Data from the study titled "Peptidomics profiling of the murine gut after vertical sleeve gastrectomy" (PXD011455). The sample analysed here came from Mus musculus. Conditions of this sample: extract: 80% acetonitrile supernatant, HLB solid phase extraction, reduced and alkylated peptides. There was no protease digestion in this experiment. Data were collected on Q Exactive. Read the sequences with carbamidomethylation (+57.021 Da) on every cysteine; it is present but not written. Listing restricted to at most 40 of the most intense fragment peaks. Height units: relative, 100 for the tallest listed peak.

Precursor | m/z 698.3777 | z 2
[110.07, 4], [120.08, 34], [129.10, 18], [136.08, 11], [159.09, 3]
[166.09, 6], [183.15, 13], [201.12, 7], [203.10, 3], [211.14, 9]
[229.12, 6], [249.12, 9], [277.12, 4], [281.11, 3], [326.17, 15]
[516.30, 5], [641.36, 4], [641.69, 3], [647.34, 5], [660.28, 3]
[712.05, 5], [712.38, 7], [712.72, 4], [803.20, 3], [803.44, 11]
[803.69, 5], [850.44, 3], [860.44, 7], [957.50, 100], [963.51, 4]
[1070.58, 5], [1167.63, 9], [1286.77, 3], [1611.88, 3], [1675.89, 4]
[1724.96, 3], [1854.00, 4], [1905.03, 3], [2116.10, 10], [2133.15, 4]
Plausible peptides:
1. DLPLPGGVMPRML: high
Modified residues: none
Monoisotopic mass: 1394.7414 Da
Share of listed intensity explained: 50%
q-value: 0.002
Source protein: Galectin-3 (Lgals3, P16110)
Position in protein: 133-145
Protein's organism: Mus musculus
Marked peaks: 183.15 = int(LP-CO), 201.12 = a2, 211.14 = int(LP), 229.12 = b2, 326.17 = b3, 516.30 = y4, 647.34 = y5, 860.44 = y8, 957.50 = y9, 1070.58 = y10, 1167.63 = y11